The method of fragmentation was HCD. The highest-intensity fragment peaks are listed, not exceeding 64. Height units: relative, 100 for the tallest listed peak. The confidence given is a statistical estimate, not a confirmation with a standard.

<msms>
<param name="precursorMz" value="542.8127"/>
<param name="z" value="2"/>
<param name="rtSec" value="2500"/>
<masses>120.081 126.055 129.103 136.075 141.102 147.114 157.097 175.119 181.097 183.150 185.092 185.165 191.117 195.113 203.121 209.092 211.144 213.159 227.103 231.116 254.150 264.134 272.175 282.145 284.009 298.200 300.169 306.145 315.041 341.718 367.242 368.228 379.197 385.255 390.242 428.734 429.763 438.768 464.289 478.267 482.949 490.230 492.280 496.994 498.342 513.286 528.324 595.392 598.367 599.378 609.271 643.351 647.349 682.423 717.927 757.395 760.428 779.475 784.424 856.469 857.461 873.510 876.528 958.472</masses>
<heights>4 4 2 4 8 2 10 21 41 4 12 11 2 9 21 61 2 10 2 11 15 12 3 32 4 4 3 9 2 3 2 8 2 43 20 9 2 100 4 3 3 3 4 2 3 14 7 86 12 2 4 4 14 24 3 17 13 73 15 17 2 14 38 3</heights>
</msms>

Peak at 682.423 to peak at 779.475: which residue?
Taking the difference yields 97.052, in agreement with proline (P), residue mass 97.053.

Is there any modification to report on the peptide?
Yes. On the peptide: cyclisation to pyroglutamate on the N-terminus.

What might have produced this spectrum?
[Gln->pyro-Glu]-QPPPSPLPLR, confident

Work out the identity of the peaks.
mz,ion
438.768,y8++
595.392,y5+
779.475,y7+
209.092,b2+
385.255,y3+
181.097,a2+
876.528,y8+
282.145,internal-PPS
682.423,y6+
175.119,y1+
390.242,y7++
185.092,internal-PS
264.134,internal-PPS-H2O
157.097,internal-PS-CO
306.145,b3+
195.113,internal-PP
368.228,y3-NH3+
298.200,y5++
492.280,internal-PPSPL
183.150,internal-PL-CO
490.230,b5+
498.342,y4+
341.718,y6++
211.144,internal-PL
367.242,y3-H2O+
429.763,y8-H2O++
379.197,internal-PPPS

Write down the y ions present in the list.
y1, y3, y4, y5, y6, y7 and y8.

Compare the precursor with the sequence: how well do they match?
The m/z calculates to 542.8111, so the error is +2.9 ppm.

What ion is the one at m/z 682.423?
m/z 682.423 is due to y6+, that is, the last 6 residues (SPLPLR), charge 1+.

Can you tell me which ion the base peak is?
You are looking at y8++ at m/z 438.768, which corresponds to the last 8 residues (PPSPLPLR), charge 2+.